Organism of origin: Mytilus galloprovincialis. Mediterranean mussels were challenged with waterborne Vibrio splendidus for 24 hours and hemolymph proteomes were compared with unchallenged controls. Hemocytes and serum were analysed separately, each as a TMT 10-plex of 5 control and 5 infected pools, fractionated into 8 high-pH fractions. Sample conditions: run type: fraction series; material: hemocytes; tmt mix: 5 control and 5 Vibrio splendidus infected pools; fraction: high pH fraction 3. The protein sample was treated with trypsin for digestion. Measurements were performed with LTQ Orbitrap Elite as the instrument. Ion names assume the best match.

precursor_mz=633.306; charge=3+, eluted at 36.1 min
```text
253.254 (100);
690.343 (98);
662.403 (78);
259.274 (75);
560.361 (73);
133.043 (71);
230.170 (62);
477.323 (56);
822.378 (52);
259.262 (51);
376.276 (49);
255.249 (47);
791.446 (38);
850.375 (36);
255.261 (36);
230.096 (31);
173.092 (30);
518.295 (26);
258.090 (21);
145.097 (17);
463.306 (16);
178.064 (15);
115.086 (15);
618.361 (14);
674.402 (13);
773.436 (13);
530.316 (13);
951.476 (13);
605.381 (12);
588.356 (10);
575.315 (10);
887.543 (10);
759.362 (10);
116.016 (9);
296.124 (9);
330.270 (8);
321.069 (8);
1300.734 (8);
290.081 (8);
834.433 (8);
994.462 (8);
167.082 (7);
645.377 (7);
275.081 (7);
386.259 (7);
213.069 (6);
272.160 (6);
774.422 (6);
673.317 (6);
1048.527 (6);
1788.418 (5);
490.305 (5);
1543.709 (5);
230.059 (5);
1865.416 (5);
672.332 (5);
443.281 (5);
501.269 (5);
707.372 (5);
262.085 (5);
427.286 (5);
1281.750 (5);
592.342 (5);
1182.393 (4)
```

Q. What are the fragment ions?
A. 376.276 = y_1 | 477.323 = y_2 | 605.381 = y_3 | 662.403 = y_4 | 791.446 = y_5 | 951.476 = y_6 | 1048.527 = y_7 | 518.295 = b_2 | 575.315 = b_3 | 690.343 = b_4 | 850.375 = b_5 | 588.356 = y_3-NH3 | 645.377 = y_4-NH3 | 773.436 = y_5-H2O | 774.422 = y_5-NH3 | 501.269 = b_2-NH3 | 672.332 = b_4-H2O | 673.317 = b_4-NH3 | 133.043 = a_1 | 490.305 = a_2 | 822.378 = a_5 | 530.316 = int(K[TMT6plex]GD) | 230.170 = whole tag

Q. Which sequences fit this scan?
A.
- C[Carbamidomethyl]K[TMT6plex]GDC[Carbamidomethyl]PC[Carbamidomethyl]EGQTK[TMT6plex], very strong, 99%